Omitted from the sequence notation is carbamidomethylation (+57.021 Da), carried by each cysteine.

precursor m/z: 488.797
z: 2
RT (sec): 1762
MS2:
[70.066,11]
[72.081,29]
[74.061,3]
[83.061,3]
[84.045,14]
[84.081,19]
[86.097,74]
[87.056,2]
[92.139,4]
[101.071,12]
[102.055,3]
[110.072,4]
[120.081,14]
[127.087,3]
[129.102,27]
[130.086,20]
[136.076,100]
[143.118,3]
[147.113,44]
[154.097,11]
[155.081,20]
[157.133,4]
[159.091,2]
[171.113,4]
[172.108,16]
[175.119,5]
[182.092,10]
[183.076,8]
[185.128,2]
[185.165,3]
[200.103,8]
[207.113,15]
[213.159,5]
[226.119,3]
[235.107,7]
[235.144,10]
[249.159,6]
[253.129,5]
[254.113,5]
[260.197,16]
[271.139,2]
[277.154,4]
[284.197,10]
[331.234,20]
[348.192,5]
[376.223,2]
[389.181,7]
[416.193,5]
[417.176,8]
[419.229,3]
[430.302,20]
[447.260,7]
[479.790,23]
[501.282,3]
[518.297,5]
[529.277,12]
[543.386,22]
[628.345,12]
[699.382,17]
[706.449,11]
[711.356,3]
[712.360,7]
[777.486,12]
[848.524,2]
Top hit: QAAYLVAIK
How sure: 99%
Modified residues: none
Elemental formula: C46H77N11O12
Intensity explained: 84%
From protein: Glutamate dehydrogenase (gluD, F4LUC0)
Residues: 401-409
Measured neutral mass: 975.579 Da
Peak identities: imm. V 72.081, imm. Q-NH3 84.045, imm. K-NH3 84.081, imm. L/I 86.097, a1 101.071, y1-H2O 129.102, y1-NH3 130.086, imm. Y 136.076, internal VA-CO 143.118, y1 147.113, internal AI-CO 157.133, internal VA 171.113, a2 172.108, b2-H2O 182.092, b2-NH3 183.076, internal AI 185.128, internal LV-CO 185.165, b2 200.103, internal AY-CO 207.113, internal LV 213.159, internal AY 235.107, internal YL-CO 249.159, b3-H2O 253.129, b3-NH3 254.113, y2 260.197, b3 271.139, internal YL 277.154, internal LVA 284.197, y3 331.234, internal AYL 348.192, internal YLV 376.223, b4-H2O 416.193, b4-NH3 417.176, internal AAYL 419.229, y4 430.302, internal AYLV 447.260, precursor-H2O^2 479.790, b5-H2O 529.277, y5 543.386, b6-H2O 628.345, b7-H2O 699.382, y6 706.449, y7 777.486, y8 848.524

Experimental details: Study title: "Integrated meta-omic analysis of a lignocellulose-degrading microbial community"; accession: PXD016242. Experimental condition: organism: SEM1b microbial consortium (Ruminiclostridium thermocellum, Coprothermobacter proteolyticus, Methanothermobacter thermautotrophicus and others); material: cells from culture; medium: spruce cellulose medium; time: 23 h. Digestion: trypsin. Recorded with HCD fragmentation (instrument: Q Exactive).